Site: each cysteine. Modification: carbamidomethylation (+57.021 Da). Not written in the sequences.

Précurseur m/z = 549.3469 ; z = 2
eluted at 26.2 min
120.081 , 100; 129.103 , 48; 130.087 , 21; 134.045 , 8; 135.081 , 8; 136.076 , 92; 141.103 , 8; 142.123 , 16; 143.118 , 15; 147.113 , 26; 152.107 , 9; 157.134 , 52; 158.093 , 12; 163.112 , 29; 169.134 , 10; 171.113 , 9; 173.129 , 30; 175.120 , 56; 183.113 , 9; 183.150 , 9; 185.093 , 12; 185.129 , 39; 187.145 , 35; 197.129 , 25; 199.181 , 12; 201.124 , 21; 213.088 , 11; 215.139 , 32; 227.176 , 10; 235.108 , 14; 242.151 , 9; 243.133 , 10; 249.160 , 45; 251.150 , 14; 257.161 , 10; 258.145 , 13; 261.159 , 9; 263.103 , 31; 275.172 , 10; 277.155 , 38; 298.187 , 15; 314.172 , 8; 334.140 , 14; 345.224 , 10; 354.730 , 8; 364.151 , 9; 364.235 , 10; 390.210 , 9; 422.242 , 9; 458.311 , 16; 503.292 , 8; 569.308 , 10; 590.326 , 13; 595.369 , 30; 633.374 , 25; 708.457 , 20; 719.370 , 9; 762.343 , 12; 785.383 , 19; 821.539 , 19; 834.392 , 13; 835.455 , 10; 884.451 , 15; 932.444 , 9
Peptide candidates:
1) YLLLHLLGR: 99%
PTMs: none | Elemental formula: C53H88N14O11 | Theoretical neutral mass: 1096.6757 Da | Mass error: +3.2 ppm | Bonds covered: 6 of 8 | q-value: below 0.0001 | Measured neutral mass: 1096.679 Da
Explained peaks:
m/z 136.076: imm. Y
m/z 158.093: y1-NH3+
m/z 175.120: y1+
m/z 249.160: a2+
m/z 277.155: b2+
m/z 298.187: y5++
m/z 345.224: y3+
m/z 354.730: y6++
m/z 364.235: int LLH
m/z 458.311: y4+
m/z 595.369: y5+
m/z 708.457: y6+
m/z 821.539: y7+
Likely interfering peptide: LTVTDFFQK/2 at m/z 549.80, with y1+ 147.113, b2+ 215.139, y2+ 275.172, y3+ 422.242, y4+ 569.308, y6+ 785.383, y7+ 884.451

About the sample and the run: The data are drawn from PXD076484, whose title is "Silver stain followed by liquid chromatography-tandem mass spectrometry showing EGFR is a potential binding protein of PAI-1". The biological material was derived from Homo sapiens. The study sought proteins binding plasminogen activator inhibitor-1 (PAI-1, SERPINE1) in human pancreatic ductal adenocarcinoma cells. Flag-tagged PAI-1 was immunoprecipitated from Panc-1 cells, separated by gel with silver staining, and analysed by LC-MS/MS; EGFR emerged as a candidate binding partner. Recorded for this sample: strain: Panc-1; material: pancreatic ductal adenocarcinoma cells; treatment: pull-down with bait Flag-PAI-1; extract: anti-Flag immunoprecipitate. Protease used: trypsin. Data were collected with HCD fragmentation on Q Exactive Plus.